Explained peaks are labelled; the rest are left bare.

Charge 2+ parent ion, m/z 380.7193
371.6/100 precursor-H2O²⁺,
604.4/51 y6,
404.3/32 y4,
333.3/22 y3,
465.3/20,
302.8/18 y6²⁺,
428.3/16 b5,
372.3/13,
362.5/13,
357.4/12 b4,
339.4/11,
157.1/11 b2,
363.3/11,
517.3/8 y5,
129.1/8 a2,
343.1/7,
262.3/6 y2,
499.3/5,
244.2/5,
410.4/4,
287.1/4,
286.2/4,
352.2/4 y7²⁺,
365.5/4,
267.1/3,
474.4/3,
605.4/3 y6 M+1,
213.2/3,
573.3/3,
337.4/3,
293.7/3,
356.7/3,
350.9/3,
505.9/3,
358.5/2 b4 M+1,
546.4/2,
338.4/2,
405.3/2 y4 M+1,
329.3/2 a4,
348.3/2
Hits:
1. GVSLAASR (prob. 0.99)
PTMs: none
Theoretical neutral mass: 759.4239 Da
Share of listed intensity explained: 68%
Cleavages seen: 6 of 7
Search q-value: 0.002
Source protein: Enolase 1 (ENO1, P00924)
Residues whose order the peaks leave open: S7-R8

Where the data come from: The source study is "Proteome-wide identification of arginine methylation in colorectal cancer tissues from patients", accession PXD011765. Sample from Homo sapiens. The sample: material: colon tumour tissue, pooled from 10 patients; clinical group: colorectal cancer stage II and III. Protein cleavage by trypsin. The measurements used LTQ Orbitrap Velos as the mass spectrometer and CID for fragmentation. MS2 resolution: low (0.5 m/z tolerance).